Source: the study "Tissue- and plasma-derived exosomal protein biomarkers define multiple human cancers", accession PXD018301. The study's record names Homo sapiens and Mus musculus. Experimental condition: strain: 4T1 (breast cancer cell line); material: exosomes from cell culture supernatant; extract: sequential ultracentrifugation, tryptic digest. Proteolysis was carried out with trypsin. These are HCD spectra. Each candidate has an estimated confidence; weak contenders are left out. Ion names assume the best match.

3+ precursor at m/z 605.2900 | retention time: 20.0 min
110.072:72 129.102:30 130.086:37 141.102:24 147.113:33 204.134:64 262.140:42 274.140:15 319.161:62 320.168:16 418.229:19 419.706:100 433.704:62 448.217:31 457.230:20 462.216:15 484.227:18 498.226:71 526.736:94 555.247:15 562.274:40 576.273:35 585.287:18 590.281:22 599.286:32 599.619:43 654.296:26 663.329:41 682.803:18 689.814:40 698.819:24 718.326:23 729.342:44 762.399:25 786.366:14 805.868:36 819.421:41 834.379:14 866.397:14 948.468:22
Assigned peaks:
mz,ion
147.113,y(1)
319.161,y(2)
418.229,y(3)
663.329,y(6)
762.399,y(7)
819.421,y(8)
948.468,y(9)
320.168,b(2)
457.230,b(3)
585.287,b(4)
729.342,b(6)
866.397,b(7)
433.704,b(7)++
498.226,b(8)++
526.736,b(9)++
576.273,b(10)++
698.819,b(13)++
834.379,b(15)++
129.102,y(1)-H2O
130.086,y(1)-NH3
654.296,b(12)-H2O++
689.814,b(13)-H2O++
599.286,precursor-H2O+++
599.619,precursor-NH3+++
274.140,int VSS
110.072,imm(H)
Rank 1: RYHQSGHEGVSSAVD[Carbamidomethyl]K, 0.70
Observed mass: 1812.848 Da